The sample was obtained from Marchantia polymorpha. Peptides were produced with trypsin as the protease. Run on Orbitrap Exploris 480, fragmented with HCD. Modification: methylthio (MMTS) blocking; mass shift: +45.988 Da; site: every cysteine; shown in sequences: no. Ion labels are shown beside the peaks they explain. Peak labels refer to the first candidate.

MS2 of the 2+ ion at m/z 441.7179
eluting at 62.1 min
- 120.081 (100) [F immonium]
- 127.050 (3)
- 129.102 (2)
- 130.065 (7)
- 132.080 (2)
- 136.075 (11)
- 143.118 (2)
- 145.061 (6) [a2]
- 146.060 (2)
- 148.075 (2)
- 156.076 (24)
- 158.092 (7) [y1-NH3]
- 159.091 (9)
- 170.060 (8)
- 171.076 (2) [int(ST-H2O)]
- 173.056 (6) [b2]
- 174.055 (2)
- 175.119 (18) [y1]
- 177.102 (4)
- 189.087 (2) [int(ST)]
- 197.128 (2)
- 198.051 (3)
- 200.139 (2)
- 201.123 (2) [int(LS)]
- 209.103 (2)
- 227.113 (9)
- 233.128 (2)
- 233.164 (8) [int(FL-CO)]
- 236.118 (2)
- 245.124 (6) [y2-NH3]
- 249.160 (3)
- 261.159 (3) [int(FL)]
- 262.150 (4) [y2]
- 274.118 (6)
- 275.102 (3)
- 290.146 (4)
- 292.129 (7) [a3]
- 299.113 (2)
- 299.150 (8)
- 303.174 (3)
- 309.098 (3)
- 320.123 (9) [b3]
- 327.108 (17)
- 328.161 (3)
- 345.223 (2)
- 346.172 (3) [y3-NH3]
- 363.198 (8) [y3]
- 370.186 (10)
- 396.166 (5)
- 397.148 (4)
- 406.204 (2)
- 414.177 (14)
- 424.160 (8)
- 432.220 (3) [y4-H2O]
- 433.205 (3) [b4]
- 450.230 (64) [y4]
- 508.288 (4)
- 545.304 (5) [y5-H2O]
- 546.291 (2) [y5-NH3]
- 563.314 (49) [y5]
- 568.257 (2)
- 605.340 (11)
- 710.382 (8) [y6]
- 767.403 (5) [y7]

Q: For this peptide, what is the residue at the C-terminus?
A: Arginine, i.e. R.

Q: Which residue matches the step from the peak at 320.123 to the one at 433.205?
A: A gap of 113.082 fits leucine or isoleucine (L/I), residue mass 113.084.

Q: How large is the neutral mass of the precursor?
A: 881.421 Da, from (m/z − 1.00728) × 2.

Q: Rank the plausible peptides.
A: N[+0.9840]GFLSTSR (prob. 99%)